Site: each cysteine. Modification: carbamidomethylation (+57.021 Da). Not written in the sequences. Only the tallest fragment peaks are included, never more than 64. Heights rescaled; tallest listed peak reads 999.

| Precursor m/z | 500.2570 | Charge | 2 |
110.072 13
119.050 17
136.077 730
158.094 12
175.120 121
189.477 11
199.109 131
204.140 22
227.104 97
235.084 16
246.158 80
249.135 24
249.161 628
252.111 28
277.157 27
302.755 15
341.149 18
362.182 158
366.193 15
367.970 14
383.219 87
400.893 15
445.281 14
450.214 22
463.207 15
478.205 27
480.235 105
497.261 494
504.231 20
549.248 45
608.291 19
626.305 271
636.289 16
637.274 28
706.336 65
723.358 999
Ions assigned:
y1 +R 175.120
y2 +A 246.158
y3 +H 383.219
y4 +N 497.261
y4^2 249.135
y5 +E 626.305
y6 +P 723.358
y6^2 362.182
b2 +YL 277.157
y1-NH3 158.094
y3-NH3 366.193
y4-NH3 480.235
y5-H2O 608.291
y6-NH3 706.336
a2 249.161
int. PE-CO 199.109
int. PE 227.104
int. NH 252.111
int. PEN 341.149
int. PENH 478.205
int. PENHA 549.248
immonium H 110.072
immonium Y 136.077
Best match: YLPENHAR, probability 0.99
Modifications: none
Chemical formula: C44H66N14O13
Monoisotopic mass: 998.4934 Da
Precursor mass error: +6.1 ppm
Cleavages seen: 6 of 7
Protein match: 1-aminocyclopropane-1-carboxylate synthase-like protein 1 (ACCS, Q96QU6)
Taxon: Homo sapiens

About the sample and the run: Source species: Homo sapiens. The peptide ions were fragmented by HCD.